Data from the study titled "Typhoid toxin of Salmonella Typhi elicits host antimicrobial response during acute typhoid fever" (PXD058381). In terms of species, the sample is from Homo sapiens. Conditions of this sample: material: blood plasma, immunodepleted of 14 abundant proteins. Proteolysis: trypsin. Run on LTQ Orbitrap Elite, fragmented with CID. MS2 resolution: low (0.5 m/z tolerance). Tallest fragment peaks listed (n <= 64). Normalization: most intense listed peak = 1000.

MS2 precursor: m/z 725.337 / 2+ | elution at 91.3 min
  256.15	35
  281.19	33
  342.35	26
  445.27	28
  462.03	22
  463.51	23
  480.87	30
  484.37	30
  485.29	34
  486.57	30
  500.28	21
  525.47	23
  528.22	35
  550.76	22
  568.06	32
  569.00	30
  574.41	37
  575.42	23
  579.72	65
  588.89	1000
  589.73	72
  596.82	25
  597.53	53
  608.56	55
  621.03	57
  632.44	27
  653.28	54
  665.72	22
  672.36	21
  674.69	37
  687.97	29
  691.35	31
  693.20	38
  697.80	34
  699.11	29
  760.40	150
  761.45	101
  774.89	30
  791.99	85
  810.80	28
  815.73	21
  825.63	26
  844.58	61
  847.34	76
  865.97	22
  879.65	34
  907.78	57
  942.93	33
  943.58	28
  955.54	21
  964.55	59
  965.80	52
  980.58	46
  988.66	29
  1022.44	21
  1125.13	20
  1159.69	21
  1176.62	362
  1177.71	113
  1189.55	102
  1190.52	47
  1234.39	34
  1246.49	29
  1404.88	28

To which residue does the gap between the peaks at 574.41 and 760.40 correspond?
The gap is 185.99, which matches tryptophan (W), residue mass 186.08.

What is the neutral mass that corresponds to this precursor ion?
1448.659 Da. Working: subtract the proton mass 1.00728 from the m/z, then multiply by 2.

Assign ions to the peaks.
y11++ 588.89; y11 1176.62; y7 760.40; y11 13C 1177.71; b11 1189.55; y9 964.55; b11 13C 1190.52; y6 574.41; b3-H2O 256.15; b12 1246.49; b7-H2O 672.36

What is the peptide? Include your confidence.
GSEPDGFWEALGGK
Chance of being right: 0.99

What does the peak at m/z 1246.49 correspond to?
The signal at m/z 1246.49 is annotated b12: the first 12 residues (GSEPDGFWEALG), charge 1+.

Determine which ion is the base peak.
m/z 588.89 is y11++: the last 11 residues (PDGFWEALGGK), charge 2+.